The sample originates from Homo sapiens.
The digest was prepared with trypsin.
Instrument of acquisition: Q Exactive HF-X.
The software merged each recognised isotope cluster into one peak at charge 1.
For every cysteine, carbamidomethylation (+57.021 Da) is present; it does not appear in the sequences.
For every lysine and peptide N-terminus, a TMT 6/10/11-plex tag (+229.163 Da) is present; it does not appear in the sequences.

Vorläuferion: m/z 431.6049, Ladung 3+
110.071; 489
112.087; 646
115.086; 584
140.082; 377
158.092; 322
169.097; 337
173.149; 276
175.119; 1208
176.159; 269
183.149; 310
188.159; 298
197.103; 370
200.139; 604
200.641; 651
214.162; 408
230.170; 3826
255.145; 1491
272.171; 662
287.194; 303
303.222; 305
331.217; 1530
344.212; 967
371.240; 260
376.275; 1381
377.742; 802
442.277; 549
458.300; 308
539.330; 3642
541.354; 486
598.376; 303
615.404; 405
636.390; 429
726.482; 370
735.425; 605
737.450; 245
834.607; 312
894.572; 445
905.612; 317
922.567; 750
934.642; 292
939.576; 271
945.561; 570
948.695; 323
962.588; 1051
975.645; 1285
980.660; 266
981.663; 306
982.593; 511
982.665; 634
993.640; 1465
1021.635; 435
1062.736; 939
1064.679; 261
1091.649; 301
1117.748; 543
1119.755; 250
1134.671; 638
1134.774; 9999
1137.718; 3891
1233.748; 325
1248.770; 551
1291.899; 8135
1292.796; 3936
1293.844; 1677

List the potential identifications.
1. TPLGRPAVPR	99%

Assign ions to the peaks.
Imm-R-NH3 112.09, y1-NH3 158.09, y1 175.12, whole tag 230.17, y2-NH3 255.15, y2 272.17, a1 303.22, b1 331.22, y3 371.24, b5++ 377.74, y4 442.28, y5 539.33, b3 541.35, b4 598.38, y7-NH3 735.43, b5-NH3 737.45, a7 894.57, b7 922.57, y9-NH3 945.56, y9 962.59, a8 993.64, b8 1021.64, parent 1292.80